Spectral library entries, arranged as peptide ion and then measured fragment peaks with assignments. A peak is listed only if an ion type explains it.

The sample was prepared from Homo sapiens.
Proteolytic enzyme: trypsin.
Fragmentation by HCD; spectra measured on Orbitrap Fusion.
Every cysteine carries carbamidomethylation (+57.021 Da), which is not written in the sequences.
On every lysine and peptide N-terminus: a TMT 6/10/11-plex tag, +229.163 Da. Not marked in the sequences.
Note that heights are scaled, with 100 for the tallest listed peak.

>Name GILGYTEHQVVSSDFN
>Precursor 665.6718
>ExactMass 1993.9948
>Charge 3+
#m/z|intensidad|asignación
1100.584|9|b8+
1072.602|4|a8+
963.532|47|b7+
935.534|7|a7+
858.448|2|b14++
834.491|12|b6+
816.485|3|b6-H2O+
806.490|2|a6+
733.443|10|b5+
713.893|3|b11++
705.453|4|a5+
655.853|3|b10-NH3++
614.827|63|b9++
605.826|3|b9-H2O++
570.379|10|b4+
550.799|30|b8++
541.798|3|b8-H2O++
513.359|7|b3+
400.275|7|b2+
395.167|2|internal-EHQ
372.280|4|a2+
365.190|1|internal-HQV
290.097|3|internal-SSD
287.191|3|b1+
280.129|7|y2+
272.087|3|internal-SSD-H2O
267.109|3|internal-EH
266.124|10|internal-HQ
265.117|6|internal-YT
263.102|8|y2-NH3+
249.097|2|internal-EH-H2O
239.112|1|internal-EH-CO
237.123|3|internal-YT-CO
230.170|14|cleaved tag
228.134|3|internal-QV
203.065|1|internal-SD
200.139|3|internal-QV-CO
187.107|2|internal-VS
175.070|2|internal-SS
169.097|1|internal-VS-H2O
157.060|3|internal-SS-H2O
147.076|1|internal-SS-CO
136.075|8|imm Y
133.060|64|y1+
120.080|100|imm F
Confidence: near certain, 99%

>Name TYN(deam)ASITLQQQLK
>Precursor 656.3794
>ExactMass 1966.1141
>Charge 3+
#m/z|intensidad|asignación
1222.643|4|b9+
1094.594|6|b8+
1076.579|5|b8-H2O+
981.505|28|b7+
963.494|35|b7-H2O+
953.515|5|a7+
880.459|34|b6+
873.531|10|y5+
862.450|12|b6-H2O+
852.464|11|a6+
767.375|85|b5+
749.363|27|b5-H2O+
745.477|25|y4+
739.379|10|a5+
728.453|15|y4-NH3+
680.340|33|b4+
617.417|33|y3+
609.303|37|b3+
600.394|14|y3-NH3+
489.358|52|y2+
376.274|100|y1+
331.216|7|b1+
230.170|84|cleaved tag
136.075|30|imm Y
Confidence: near certain, 98%

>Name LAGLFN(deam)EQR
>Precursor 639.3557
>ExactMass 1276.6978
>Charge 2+
#m/z|intensidad|asignación
975.530|11|b7+
947.537|4|a7+
935.455|15|y8+
864.424|6|y7+
846.493|33|b6+
731.466|14|b5+
694.316|4|y5+
677.291|3|y5-NH3+
630.348|3|parent-H2O++
584.395|30|b4+
547.246|17|y4+
530.222|6|y4-NH3+
529.229|3|y4-H2O+
471.312|25|b3+
432.219|72|y3+
415.194|5|y3-NH3+
414.289|17|b2+
414.209|8|y3-H2O+
386.297|3|a2+
343.254|32|b1+
315.259|25|a1+
303.177|51|y2+
286.150|11|y2-NH3+
263.103|3|internal-FN(deam)
245.076|4|internal-N(deam)E
242.151|3|internal-AGL
235.108|9|internal-FN(deam)-CO
230.170|100|cleaved tag
175.119|41|y1+
158.092|14|y1-NH3+
120.080|87|imm F
Confidence: near certain, 99%

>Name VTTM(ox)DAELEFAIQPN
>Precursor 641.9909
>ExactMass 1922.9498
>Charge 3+
#m/z|intensidad|asignación
1235.608|9|b9+
1171.609|4|b9-CH4SO+
1106.548|4|b8+
993.474|48|b7+
965.480|6|a7+
929.473|14|b7-CH4SO+
864.433|16|b6+
800.433|6|b6-CH4SO+
793.393|33|b5+
729.397|17|b5-CH4SO+
678.372|9|b4+
531.335|19|b3+
513.323|11|b3-H2O+
461.239|5|internal-LEFA
430.287|11|b2+
390.204|5|internal-LEF
364.118|3|internal-TM(ox)D
348.156|6|internal-EFA
341.145|4|y3-NH3+
332.197|3|internal-FAI
330.144|4|internal-EFA-H2O
329.239|10|b1+
316.112|2|internal-DAE
301.244|5|a1+
277.118|7|internal-EF
263.070|5|internal-M(ox)D
249.122|4|internal-EF-CO
243.134|15|internal-EL
242.149|4|internal-IQ
230.170|30|cleaved tag
230.113|100|y2+
225.124|4|internal-EL-H2O
219.113|6|internal-FA
215.139|8|internal-EL-CO
213.087|19|y2-NH3+
212.103|6|y2-H2O+
201.086|7|internal-AE
191.118|5|internal-FA-CO
187.071|3|internal-DA
185.129|4|internal-AI
159.077|3|internal-DA-CO
157.134|5|internal-AI-CO
133.061|23|y1+
120.081|46|imm F
Confidence: near certain, 99%

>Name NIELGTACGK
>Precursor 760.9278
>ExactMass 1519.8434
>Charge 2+
#m/z|intensidad|asignación
1177.645|10|y9+
1145.586|4|b9+
1088.555|4|b8+
1064.551|22|y8+
1060.558|5|a8+
1046.547|5|y8-H2O+
935.520|29|y7+
928.534|10|b7+
910.519|5|b7-H2O+
857.482|13|b6+
839.480|4|b6-H2O+
829.497|5|a6+
822.434|43|y6+
765.412|17|y5+
756.443|14|b5+
752.418|15|parent-NH3++
751.923|9|parent-H2O++
739.422|4|b5-NH3+
699.424|24|b4+
664.365|21|y4+
593.326|31|y3+
586.339|72|b3+
558.344|12|a3+
457.296|29|b2+
433.296|21|y2+
429.301|25|a2+
376.274|16|y1+
344.212|76|b1+
316.217|20|a1+
230.170|100|cleaved tag
Confidence: near certain, 99%

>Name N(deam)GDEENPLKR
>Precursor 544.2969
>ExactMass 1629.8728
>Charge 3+
#m/z|intensidad|asignación
889.368|17|b6+
775.324|16|b5+
725.488|10|y4-NH3+
646.283|17|b4+
643.845|11|y9++
557.821|13|y7++
517.244|24|b3+
515.345|9|y2-NH3+
493.302|5|y6++
428.780|13|y5++
420.261|6|y5-NH3++
371.758|8|y4++
363.246|7|y4-NH3++
345.195|8|b1+
230.169|100|cleaved tag
175.118|66|y1+
158.092|12|y1-NH3+
Confidence: near certain, 99%